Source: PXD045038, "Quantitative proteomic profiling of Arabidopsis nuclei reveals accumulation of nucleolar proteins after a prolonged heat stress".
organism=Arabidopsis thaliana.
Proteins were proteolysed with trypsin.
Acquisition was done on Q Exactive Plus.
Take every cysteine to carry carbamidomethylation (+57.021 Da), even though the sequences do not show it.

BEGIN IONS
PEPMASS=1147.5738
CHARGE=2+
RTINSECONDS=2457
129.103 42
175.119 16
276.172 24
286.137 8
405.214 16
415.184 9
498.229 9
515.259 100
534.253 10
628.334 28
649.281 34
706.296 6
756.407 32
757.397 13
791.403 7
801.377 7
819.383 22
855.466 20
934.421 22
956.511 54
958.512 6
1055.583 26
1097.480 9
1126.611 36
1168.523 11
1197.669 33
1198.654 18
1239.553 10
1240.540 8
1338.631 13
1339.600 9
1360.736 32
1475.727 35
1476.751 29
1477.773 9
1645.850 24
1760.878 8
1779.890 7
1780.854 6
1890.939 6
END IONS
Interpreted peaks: 175.119 y1, 515.259 y5, 628.334 y6, 756.407 y7, 855.466 y8, 956.511 y9, 1055.583 y10, 1126.611 y11, 1197.669 y12, 1360.736 y13, 1475.727 y14, 1645.850 y16, 1760.878 y17, 276.172 b2, 405.214 b3, 534.253 b4, 649.281 b5, 706.296 b6, 819.383 b7, 934.421 b8, 1097.480 b9, 1168.523 b10, 1239.553 b11, 1338.631 b12, 1779.890 b16, 498.229 y5-17, 801.377 b7-18, 286.137 internal DGI, 415.184 internal EDGI
ID: FKEEDGIDYAAVTVQLPGGER [99%]
Elemental formula: C101H156N26O35
Precursor mass error: +4.5 ppm
Bonds covered: 16 of 20
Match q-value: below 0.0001